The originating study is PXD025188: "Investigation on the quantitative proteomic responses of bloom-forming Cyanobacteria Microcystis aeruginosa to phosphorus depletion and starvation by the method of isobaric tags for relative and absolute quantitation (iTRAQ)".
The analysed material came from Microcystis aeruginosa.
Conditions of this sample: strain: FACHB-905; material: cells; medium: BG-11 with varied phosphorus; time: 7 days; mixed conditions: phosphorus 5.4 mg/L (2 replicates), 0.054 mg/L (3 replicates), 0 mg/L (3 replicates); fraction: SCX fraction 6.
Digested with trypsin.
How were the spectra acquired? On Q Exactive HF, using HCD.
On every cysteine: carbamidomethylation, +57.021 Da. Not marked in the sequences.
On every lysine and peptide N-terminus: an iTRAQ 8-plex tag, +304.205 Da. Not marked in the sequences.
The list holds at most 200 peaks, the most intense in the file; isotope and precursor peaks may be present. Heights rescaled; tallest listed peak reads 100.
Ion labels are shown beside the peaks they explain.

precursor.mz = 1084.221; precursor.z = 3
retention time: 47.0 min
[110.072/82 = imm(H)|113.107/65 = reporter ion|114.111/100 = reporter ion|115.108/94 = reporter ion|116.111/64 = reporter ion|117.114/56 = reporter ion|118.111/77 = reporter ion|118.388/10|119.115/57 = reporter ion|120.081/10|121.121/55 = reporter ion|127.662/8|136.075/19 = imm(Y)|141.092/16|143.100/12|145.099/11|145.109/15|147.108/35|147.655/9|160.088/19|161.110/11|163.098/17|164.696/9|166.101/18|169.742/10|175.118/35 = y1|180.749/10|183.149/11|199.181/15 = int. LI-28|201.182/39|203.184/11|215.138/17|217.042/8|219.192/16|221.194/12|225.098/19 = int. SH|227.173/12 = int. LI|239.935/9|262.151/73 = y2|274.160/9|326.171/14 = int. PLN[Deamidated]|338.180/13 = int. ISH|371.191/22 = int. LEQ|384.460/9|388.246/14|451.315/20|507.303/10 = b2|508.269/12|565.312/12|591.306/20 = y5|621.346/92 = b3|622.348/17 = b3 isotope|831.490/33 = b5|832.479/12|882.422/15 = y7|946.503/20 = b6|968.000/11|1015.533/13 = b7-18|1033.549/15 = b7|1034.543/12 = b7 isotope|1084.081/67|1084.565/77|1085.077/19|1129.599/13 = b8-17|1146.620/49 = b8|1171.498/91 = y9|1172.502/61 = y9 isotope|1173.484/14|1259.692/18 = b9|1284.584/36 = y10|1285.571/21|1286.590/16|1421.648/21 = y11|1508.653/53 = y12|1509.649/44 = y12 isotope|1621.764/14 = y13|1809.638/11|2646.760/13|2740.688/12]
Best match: TTNPLN[Deamidated]SLILEQISHICEQYSIESR [0.98]
Chemical formula: C133[13C]7H228N37[15N]O48S; Monoisotopic mass: 3249.6494 Da; Bond coverage: 16 of 24; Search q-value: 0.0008; Protein match: Heat shock protein DnaJ-like (MAE_24530, B0JHC3)